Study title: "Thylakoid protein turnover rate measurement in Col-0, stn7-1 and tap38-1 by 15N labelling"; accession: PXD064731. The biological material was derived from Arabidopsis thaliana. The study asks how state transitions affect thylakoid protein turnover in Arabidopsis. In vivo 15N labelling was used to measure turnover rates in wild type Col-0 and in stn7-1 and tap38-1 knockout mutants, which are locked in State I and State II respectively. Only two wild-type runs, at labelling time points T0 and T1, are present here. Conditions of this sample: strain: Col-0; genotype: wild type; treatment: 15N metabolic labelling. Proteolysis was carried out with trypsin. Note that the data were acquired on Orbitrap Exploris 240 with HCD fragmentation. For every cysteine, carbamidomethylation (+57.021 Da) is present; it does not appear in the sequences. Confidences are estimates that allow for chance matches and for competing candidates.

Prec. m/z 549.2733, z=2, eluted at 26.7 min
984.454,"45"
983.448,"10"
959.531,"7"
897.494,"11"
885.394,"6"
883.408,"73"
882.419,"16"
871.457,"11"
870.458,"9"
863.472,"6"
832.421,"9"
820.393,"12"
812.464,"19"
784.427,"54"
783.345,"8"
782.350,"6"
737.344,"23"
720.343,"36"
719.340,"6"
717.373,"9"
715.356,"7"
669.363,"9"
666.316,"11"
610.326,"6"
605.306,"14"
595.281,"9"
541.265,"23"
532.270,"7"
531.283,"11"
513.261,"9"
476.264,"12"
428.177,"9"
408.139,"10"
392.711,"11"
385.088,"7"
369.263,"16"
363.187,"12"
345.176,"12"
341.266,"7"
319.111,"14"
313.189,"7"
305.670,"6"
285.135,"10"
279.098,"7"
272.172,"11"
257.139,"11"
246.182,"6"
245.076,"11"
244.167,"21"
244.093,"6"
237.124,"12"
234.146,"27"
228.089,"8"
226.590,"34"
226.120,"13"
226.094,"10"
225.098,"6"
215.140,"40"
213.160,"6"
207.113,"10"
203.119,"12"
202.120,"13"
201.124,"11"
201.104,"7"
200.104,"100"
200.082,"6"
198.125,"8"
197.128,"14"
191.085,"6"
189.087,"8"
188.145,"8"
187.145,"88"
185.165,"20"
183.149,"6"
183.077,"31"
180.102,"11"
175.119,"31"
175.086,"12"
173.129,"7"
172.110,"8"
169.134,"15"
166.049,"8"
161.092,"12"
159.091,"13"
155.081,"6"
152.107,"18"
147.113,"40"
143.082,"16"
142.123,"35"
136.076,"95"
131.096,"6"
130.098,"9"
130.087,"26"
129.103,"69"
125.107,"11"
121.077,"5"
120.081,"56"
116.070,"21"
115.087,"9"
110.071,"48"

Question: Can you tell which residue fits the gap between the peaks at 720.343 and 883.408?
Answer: Difference 163.065, in line with tyrosine (Y) (residue mass 163.063).

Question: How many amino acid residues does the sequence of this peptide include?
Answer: The peptide is 9 residues long.

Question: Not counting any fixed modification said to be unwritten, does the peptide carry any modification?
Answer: Yes. Modification entry: deamidation on Q7.

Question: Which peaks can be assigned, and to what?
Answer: 147.113 -> y1 +K, 234.146 -> y2 +S, 363.187 -> y3 +Q(+0.98), 720.343 -> y6 +DEI, 883.408 -> y7 +Y, 984.454 -> y8 +T, 215.140 -> b2 +LT, 129.103 -> y1-18, 130.087 -> y1-17, 345.176 -> y3-18, 197.128 -> b2-18, 187.145 -> a2, 408.139 -> internal YDE, 136.076 -> imm Y, 188.145 -> a2+i

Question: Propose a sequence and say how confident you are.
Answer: LTYDEIQ(+0.98)SK (prob. 99%)

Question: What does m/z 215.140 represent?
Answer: The peak at m/z 215.140 comes from b2, that is, the first 2 residues (LT), charge 1+.